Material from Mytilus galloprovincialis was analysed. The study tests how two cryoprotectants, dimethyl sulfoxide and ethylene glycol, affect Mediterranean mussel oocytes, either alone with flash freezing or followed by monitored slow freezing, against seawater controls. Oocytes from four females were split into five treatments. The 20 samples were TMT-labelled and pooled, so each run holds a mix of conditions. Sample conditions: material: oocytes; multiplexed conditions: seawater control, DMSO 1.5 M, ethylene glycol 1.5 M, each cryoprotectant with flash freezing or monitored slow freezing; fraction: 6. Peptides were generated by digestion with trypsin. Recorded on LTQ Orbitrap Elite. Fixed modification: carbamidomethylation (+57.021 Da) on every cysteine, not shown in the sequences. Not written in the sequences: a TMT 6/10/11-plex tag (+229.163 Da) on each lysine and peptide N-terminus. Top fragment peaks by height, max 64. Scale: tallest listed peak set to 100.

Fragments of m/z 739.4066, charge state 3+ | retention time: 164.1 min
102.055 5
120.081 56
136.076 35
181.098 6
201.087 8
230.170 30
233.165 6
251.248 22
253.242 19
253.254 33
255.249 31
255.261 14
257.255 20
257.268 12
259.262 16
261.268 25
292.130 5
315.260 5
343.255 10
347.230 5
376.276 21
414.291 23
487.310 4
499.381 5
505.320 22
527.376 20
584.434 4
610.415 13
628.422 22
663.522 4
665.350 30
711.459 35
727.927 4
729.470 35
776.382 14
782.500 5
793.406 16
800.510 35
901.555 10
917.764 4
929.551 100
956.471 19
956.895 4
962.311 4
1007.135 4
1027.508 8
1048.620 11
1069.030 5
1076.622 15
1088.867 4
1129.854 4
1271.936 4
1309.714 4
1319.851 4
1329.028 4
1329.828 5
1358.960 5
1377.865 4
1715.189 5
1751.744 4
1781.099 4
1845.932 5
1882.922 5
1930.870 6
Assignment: IALTTAEFLAYQCEK
Probability: 99%
Mods: only the fixed ones; Elemental formula: C95[13C]8H164N20[15N]2O29S; Monoisotopic mass: 2215.1964 Da; Precursor error: +0.7 ppm; Intensity explained: 67%; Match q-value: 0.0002; Protein: Vacuolar proton pump subunit B (MGAL_10B038217, A0A8B6E240); Protein positions: 181-195; Precursor neutral mass: 2215.198 Da; Order taken from the database: none
Assignments: 929.55 -> b7, 120.08 -> imm(F), 136.08 -> imm(Y), 800.51 -> b6, 729.47 -> b5, 711.46 -> b5-H2O, 230.17 -> whole tag, 665.35 -> y3, 414.29 -> b2, 505.32 -> y2, 628.42 -> b4, 376.28 -> y1, 527.38 -> b3, 956.47 -> y5, 793.41 -> y4, 1076.62 -> b8, 776.38 -> y4-NH3, 610.42 -> b4-H2O, 1048.62 -> a8, 901.56 -> a7, 343.26 -> b1, 1027.51 -> y6, 201.09 -> AE internal, 292.13 -> YQ internal, 102.06 -> imm(E), 315.26 -> a1, 782.50 -> b6-H2O, 499.38 -> a3, 487.31 -> y2-H2O